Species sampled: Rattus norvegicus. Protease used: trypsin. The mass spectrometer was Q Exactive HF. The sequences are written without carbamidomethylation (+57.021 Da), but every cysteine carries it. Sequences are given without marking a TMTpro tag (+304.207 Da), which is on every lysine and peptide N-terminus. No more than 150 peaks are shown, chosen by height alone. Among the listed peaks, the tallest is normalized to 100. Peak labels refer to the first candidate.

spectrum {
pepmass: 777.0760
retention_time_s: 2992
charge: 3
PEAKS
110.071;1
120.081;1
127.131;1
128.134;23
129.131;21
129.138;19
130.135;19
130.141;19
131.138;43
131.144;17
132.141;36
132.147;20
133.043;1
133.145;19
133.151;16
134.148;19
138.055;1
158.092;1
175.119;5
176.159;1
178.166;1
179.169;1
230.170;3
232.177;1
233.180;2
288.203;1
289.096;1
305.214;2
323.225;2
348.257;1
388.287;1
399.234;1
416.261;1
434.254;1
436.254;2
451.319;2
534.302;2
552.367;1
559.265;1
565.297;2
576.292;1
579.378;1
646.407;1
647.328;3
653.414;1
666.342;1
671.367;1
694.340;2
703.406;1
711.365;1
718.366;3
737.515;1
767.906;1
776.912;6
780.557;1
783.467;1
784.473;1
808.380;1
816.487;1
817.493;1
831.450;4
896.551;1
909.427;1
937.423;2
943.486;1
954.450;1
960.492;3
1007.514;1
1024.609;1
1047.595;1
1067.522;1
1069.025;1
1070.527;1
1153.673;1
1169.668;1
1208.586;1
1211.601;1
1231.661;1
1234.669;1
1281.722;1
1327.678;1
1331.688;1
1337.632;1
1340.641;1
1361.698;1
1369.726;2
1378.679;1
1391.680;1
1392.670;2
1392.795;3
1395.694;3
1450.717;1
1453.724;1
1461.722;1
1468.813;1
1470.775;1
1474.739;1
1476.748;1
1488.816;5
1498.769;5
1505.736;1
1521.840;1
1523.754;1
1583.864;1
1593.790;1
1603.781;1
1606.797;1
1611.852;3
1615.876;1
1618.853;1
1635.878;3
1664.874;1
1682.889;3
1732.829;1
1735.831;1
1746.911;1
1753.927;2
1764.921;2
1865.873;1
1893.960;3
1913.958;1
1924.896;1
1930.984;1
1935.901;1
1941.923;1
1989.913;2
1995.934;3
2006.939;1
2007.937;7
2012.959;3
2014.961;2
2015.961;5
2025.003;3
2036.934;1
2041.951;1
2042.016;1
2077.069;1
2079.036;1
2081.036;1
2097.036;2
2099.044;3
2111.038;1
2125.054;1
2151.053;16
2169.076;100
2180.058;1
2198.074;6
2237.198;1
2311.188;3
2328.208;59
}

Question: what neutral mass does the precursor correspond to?
With 1.00728 as the proton mass, (m/z − 1.00728) × 3 = 2328.206 Da.

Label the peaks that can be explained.
y1 +R 175.12
y2 +L 288.20
y3 +Q 416.26
y4 +C 576.29
y5 +A 647.33
y6 +A 718.37
y7 +L 831.45
y8 +E 960.49
y9 +K 1392.80
y10 +E 1521.84
y11 +N 1635.88
y12 +E 1764.92
y13 +E 1893.96
b1 +M 436.25
b2 +E 565.30
b3 +E 694.34
b4 +N 808.38
b5 +E 937.42
b6 +K 1369.73
b7 +E 1498.77
b8 +L 1611.85
b9 +A 1682.89
b10 +A 1753.93
b11 +C 1913.96
b12 +Q 2042.02
y1-17 158.09
y3-17 399.23
y4-17 559.27
y11-17 1618.85
y12-18 1746.91
b9-18 1664.87
b12-17 2025.00
a3 666.34
a5 909.43
a7 1470.78
a8 1583.86
Imm-C(cam) 133.04
tag ion 305.21
reporter 127.13
reporter 128.13
reporter 129.13
reporter 129.14
reporter 130.14
reporter 130.14
reporter 131.14
reporter 131.14
reporter 132.14
reporter 132.15
reporter 133.15
reporter 133.15
reporter 134.15

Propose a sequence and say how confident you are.
MEENEKELAACQLR
Est. probability: 0.99

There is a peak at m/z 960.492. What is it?
The signal at m/z 960.492 corresponds to y8, namely the last 8 residues (ELAACQLR), charge 1+.

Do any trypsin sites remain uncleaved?
1 missed, following K6.

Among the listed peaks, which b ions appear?
b1, b2, b3, b4, b5, b6, b7, b8, b9, b10, b11 and b12.